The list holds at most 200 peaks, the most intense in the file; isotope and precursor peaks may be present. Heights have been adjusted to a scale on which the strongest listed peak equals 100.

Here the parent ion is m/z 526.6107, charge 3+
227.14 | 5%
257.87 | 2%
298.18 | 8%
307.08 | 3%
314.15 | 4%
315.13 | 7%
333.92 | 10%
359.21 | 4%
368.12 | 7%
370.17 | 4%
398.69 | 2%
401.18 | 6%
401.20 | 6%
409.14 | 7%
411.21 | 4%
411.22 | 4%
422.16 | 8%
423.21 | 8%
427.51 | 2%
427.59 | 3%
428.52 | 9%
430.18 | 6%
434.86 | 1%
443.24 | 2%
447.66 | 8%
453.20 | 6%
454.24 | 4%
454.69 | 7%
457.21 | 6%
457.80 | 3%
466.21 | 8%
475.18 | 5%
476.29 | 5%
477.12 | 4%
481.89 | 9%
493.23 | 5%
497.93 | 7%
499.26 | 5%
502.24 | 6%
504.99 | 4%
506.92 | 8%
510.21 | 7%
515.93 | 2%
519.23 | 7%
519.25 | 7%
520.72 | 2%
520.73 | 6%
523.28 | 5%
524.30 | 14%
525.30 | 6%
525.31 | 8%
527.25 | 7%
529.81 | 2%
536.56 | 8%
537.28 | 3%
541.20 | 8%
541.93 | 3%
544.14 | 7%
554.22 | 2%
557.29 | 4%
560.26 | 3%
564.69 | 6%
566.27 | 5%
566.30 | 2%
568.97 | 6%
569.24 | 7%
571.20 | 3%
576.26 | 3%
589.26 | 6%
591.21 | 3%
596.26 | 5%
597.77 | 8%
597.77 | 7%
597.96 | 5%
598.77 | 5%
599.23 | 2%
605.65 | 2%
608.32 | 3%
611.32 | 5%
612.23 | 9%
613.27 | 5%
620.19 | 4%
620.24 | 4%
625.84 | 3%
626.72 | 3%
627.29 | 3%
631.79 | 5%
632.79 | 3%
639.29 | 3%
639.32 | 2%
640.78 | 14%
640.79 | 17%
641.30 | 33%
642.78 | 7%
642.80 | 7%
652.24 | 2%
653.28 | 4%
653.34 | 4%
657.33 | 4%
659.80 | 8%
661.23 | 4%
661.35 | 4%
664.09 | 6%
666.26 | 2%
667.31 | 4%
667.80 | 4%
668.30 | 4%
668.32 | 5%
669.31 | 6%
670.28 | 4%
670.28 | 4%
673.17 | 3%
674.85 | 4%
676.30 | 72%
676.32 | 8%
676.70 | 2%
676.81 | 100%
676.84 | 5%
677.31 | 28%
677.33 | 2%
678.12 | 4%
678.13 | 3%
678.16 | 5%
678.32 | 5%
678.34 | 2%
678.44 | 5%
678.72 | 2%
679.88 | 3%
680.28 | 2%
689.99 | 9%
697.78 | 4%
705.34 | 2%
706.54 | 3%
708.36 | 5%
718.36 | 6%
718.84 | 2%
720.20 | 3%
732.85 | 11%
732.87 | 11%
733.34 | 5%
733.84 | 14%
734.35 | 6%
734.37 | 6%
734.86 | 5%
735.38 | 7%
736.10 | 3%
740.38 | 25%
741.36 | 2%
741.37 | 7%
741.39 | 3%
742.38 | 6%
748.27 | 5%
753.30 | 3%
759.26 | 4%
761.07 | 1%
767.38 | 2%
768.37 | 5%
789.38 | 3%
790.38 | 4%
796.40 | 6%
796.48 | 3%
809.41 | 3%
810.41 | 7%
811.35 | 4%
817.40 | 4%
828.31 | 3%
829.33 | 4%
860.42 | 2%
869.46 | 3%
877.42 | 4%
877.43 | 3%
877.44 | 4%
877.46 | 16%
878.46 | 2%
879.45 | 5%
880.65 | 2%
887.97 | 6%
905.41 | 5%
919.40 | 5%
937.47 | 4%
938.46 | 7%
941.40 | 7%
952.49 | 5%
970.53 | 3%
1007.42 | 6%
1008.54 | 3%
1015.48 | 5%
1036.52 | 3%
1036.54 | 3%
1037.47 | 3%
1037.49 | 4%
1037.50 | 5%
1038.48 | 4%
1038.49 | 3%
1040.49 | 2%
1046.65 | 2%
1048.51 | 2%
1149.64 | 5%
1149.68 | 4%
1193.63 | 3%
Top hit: IIASGVC(cam)HTDLHVR - 99%
Monoisotopic mass: 1576.8144 Da
Precursor error: -2.6 ppm
Measured neutral mass: 1576.810 Da
Labelled peaks: 227.14 = b2, 298.18 = b3, 411.22 = y3, 524.30 = y4, 525.30 = y4 isotope, 541.20 = b6, 639.29 = y5, 641.30 = y11²⁺, 676.81 = y12²⁺, 732.87 = y13²⁺, 740.38 = y6, 741.36 = y6 isotope, 877.46 = y7, 878.46 = y7 isotope, 1037.50 = y8, 1038.48 = y8 isotope

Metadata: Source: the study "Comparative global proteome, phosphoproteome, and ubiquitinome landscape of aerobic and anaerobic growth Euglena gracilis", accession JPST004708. Sample species: Euglena gracilis. Conditions of this sample: strain: NIES-48; material: cells; treatment: anaerobic (sealed, dark, no shaking, 2 days); medium: nitrogen-free modified Cramer-Myers medium pH 3.5; extract: K-epsilon-GG ubiquitin remnant peptide enrichment; method: timsTOF HT, 60 min gradient, DDA. The protease used was trypsin. The fragment scans are low resolution (about ±0.5 m/z).